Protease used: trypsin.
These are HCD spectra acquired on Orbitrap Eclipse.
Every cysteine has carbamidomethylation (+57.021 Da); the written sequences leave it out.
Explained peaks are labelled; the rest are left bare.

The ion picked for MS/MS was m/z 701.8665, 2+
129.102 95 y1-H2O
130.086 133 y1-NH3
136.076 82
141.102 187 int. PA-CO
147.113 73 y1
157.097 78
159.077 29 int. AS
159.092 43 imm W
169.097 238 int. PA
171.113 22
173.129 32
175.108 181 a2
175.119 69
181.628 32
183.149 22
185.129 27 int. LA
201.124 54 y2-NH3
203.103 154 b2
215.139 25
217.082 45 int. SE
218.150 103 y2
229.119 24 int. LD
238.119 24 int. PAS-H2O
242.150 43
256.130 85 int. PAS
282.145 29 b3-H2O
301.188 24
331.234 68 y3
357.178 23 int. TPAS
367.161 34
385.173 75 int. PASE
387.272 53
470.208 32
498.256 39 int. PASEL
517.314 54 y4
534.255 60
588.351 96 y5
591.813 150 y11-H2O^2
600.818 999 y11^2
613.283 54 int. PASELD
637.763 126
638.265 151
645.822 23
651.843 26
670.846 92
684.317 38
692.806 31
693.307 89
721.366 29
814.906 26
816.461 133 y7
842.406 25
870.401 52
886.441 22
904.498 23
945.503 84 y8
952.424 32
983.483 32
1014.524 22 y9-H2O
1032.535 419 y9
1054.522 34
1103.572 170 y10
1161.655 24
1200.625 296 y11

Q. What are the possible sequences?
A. TTPASELDAWLAK
Confidence: 0.99

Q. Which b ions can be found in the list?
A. b2.

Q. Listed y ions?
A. y1, y2, y3, y4, y5, y7, y8, y9, y10 and y11.

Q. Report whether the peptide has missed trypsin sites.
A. None were missed.

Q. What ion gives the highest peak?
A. m/z 600.818 is due to y11^2, that is, the last 11 residues (PASELDAWLAK), charge 2+.